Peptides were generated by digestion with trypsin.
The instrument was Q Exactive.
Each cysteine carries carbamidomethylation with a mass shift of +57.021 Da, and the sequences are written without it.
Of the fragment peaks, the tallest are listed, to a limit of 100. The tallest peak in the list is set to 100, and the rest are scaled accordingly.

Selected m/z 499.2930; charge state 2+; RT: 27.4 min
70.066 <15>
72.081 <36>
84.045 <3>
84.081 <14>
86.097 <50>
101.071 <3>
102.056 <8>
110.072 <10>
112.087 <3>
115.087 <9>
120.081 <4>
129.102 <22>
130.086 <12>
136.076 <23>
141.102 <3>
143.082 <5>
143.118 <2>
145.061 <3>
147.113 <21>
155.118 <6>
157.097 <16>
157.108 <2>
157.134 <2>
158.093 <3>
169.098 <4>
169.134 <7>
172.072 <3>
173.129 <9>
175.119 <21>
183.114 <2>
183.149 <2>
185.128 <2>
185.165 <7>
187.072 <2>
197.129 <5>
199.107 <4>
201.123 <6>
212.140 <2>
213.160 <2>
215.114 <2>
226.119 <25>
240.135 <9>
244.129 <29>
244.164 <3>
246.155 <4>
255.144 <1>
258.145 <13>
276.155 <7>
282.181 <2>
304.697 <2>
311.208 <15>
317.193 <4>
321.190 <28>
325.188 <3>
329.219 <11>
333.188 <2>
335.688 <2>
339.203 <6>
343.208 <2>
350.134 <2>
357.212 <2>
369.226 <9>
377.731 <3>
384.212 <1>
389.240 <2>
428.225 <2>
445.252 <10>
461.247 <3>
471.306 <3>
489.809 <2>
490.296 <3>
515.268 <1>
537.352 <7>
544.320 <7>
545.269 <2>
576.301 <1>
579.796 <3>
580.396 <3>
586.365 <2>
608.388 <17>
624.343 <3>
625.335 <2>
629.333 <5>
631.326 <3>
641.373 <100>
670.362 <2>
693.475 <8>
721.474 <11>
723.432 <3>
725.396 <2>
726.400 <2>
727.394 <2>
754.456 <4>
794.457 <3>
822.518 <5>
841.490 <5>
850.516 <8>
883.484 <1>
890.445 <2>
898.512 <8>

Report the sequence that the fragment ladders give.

Taking the precursor at m/z 499.2930 with its charge of 2+, we get a neutral mass of 996.571 Da.

y series read C-terminus first; origin at water plus a proton (19.018):
y1 175.119: +156.101 = R
y2 246.155: +71.036 = A
y3 317.193: +71.038 = A
y4 445.252: +128.059 = Q
y5 544.320: +99.068 = V
y6 641.373: +97.053 = P
y7 754.456: +113.083 = L/I
y8 841.490: +87.034 = S
y9 898.512: +57.022 = G
From the last y ion up to MH+: 99.07 = V

b ladder (N-terminus first), start = proton (1.007):
b(n) 157.097: +156.090 = tentatively R, or G + V, order unknown
b(n) 244.129: +87.032 = S
b(n) 357.212: +113.083 = L/I

Match = VGSLPVQAAR, mass (calc.) = 996.572 Da. Note that the steps do not separate L from I.

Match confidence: 99%
Ion assignments: 70.066 -> immonium P; 72.081 -> immonium V; 84.045 -> immonium Q-NH3; 86.097 -> immonium L/I; 101.071 -> immonium Q; 112.087 -> immonium R-NH3; 115.087 -> int AA-CO; 129.102 -> a2; 143.082 -> int AA; 145.061 -> int GS; 157.097 -> b2; 157.108 -> y1-H2O; 158.093 -> y1-NH3; 169.134 -> int PV-CO; 173.129 -> int SL-CO; 175.119 -> y1; 183.114 -> int SL-H2O; 197.129 -> int PV; 201.123 -> int SL; 226.119 -> b3-H2O; 240.135 -> int GSL-H2O; 244.129 -> b3; 246.155 -> y2; 258.145 -> int GSL; 317.193 -> y3; 321.190 -> y6++; 325.188 -> int PVQ; 329.219 -> a4; 339.203 -> b4-H2O; 357.212 -> b4; 377.731 -> y7++; 428.225 -> y4-NH3; 445.252 -> y4; 544.320 -> y5; 624.343 -> y6-NH3; 641.373 -> y6; 754.456 -> y7; 841.490 -> y8; 898.512 -> y9